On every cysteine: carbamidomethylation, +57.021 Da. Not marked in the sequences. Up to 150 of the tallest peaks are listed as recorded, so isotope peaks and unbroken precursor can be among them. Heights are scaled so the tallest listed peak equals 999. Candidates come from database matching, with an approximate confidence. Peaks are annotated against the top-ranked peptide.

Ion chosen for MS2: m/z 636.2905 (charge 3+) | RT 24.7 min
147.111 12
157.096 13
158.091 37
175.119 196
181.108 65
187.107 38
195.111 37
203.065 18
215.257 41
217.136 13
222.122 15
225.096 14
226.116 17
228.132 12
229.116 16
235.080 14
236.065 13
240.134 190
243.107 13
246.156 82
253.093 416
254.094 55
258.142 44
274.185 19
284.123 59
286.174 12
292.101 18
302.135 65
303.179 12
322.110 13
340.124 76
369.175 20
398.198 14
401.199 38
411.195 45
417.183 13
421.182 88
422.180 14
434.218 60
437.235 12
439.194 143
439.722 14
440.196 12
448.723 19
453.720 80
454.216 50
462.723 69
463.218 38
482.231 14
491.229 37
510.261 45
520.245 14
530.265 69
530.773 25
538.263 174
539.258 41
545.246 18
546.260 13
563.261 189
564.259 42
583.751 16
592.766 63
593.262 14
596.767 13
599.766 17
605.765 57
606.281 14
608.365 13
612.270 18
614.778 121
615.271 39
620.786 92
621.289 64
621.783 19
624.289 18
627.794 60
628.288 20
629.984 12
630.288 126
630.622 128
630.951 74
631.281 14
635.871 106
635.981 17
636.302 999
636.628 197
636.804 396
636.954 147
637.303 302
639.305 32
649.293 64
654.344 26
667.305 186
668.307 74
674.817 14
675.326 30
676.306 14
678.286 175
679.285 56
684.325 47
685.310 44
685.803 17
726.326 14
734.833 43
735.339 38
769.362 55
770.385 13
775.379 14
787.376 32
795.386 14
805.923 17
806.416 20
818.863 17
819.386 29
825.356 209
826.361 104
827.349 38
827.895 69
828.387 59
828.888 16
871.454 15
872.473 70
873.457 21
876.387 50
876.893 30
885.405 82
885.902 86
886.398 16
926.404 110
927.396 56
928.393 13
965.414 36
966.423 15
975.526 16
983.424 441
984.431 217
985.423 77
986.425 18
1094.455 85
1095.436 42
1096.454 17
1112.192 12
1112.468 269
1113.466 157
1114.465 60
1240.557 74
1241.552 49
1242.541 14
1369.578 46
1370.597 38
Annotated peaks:
158.091 → y1-NH3+
175.119 → y1+
187.107 → internal-SV
203.065 → internal-DS
225.096 → a2+
229.116 → internal-VE
235.080 → b2-H2O+
240.134 → internal-EK-H2O
253.093 → b2+
254.094 → b2+ 13C
258.142 → internal-EK
274.185 → y2+
284.123 → internal-DSV-H2O
286.174 → internal-SVV
302.135 → internal-DSV
340.124 → b3+
421.182 → b4-H2O+
434.218 → y3+
439.194 → b4+
440.196 → b4+ 13C
453.720 → b8-H2O++
462.723 → b8++
482.231 → b9-H2O++
520.245 → b5-H2O+
538.263 → b5+
545.246 → y4-H2O+
563.261 → y4+
564.259 → y4+ 13C
612.270 → y10-NH3++
620.786 → y10++
621.289 → y10++ 13C
630.288 → prec-H2O+++
630.622 → prec-H2O+++ 13C
630.951 → prec-H2O+++ 13C2
631.281 → prec-H2O+++ 13C3
639.305 → a6+
649.293 → b6-H2O+
667.305 → b6+
668.307 → b6+ 13C
676.306 → y11-H2O++
678.286 → y5+
679.285 → y5+ 13C
685.310 → y11++
726.326 → y12-NH3++
734.833 → y12++
735.339 → y12++ 13C
819.386 → y14-NH3++
825.356 → y6+
826.361 → y6+ 13C
827.895 → y14++
885.405 → y15++
885.902 → y15++ 13C
886.398 → y15++ 13C2
926.404 → y7+
965.414 → y8-H2O+
966.423 → y8-H2O+ 13C
983.424 → y8+
984.431 → y8+ 13C
1094.455 → y9-H2O+
1095.436 → y9-NH3+
1112.468 → y9+
1113.466 → y9+ 13C
1114.465 → y9+ 13C2
1240.557 → y10+
1241.552 → y10+ 13C
Top candidate: HDSVVEKEGTFDECVR
Conf.: near certain
Mods: only the fixed ones; Molecular formula: C79H123N23O30S; Mass error: -1.6 ppm; Share of listed intensity explained: 56%; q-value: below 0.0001; From protein: Radical SAM core domain-containing protein (FRAAL1435, Q0RQT0); Protein positions: 138-153; Taxon: Frankia alni; Precursor neutral mass: 1905.850 Da; Order not shown by the fragments: none

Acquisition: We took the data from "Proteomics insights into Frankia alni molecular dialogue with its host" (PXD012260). Material from Frankia alni ACN14a was analysed. Experimental condition: strain: ACN14a. Digest: trypsin. MS instrument: Q Exactive.